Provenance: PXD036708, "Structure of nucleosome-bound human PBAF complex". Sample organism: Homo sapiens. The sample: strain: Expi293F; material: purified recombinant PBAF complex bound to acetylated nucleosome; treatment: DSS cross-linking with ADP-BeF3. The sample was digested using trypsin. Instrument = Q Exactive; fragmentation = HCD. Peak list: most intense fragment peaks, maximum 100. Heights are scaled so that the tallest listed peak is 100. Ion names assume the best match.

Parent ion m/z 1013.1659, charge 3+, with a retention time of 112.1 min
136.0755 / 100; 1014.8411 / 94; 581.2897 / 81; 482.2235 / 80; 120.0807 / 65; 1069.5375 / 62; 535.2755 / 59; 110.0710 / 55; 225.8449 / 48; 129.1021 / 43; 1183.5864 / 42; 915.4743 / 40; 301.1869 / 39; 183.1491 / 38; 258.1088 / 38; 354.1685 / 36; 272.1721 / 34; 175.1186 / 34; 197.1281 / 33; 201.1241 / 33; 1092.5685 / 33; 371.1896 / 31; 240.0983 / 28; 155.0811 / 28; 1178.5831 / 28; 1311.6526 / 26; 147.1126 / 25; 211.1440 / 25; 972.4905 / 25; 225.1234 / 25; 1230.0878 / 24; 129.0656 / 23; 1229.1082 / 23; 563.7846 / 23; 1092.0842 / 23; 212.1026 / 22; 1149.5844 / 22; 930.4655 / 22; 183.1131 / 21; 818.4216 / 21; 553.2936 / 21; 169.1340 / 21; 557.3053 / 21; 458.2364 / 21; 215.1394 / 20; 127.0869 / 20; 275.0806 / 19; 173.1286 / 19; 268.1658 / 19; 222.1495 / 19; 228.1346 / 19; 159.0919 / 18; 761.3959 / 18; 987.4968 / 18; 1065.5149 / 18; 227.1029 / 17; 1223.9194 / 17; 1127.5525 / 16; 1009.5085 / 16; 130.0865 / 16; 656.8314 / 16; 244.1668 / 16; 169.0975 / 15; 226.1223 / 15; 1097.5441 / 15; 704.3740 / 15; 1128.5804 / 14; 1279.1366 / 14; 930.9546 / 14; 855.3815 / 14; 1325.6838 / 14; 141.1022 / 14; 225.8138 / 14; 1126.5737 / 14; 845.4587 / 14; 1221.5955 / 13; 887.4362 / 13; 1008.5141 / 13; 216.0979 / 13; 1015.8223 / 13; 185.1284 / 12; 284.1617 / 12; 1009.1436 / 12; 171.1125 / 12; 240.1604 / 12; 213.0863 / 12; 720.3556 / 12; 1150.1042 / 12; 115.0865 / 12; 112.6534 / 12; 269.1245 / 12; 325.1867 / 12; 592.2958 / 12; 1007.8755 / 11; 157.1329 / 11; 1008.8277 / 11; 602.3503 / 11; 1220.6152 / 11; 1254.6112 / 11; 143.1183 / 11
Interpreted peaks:
147.1126  y1 +K
244.1668  y2 +P
301.1869  y3 +G
557.3053  y6 +GAQ
704.3740  y7 +F
761.3959  y8 +G
818.4216  y9 +G
915.4743  y10 +P
458.2364  y10(2+)
972.4905  y11 +G
1069.5375  y12 +P
535.2755  y12(2+)
1126.5737  y13 +G
563.7846  y13(2+)
1183.5864  y14 +G
592.2958  y14(2+)
1254.6112  y15 +A
1311.6526  y16 +G
720.3556  y17(2+) +Q
930.4655  y21(2+)
1092.0842  y24(2+) +PII
1229.1082  y26(2+) +C[Carbamidomethyl]N
225.1234  b2 +[Glu->pyro-Glu]-EL
354.1685  b3 +E
482.2235  b4 +Q
581.2897  b5 +V
855.3815  b7 +C[Carbamidomethyl]N
1065.5149  b9 +PI
1178.5831  b10 +I
129.1021  y1-H2O
130.0865  y1-NH3
284.1617  y3-NH3
197.1281  a2
127.0869  int(GP-CO)
129.0656  int(GA)
143.1183  int(GL-CO)
155.0811  int(GP)
171.1125  int(GL)
173.1286  int(IS-CO)
183.1131  int(IS-H2O)
183.1491  int(PI-CO)
201.1241  int(IS)
211.1440  int(PI)
212.1026  int(NP)
228.1346  int(QV)
240.0983  int(EQ-H2O)
258.1088  int(EQ)
269.1245  int(GGPG)
275.0806  int(C[Carbamidomethyl]N)
325.1867  int(NPI)
120.0807  imm. F
136.0755  imm. Y
Call: [Glu->pyro-Glu]-ELEQVC[Carbamidomethyl]NPIISGLYQGAGGPGPGGFGAQGPK (medium, 75%); alternatively another sequence or form (very low, 25%)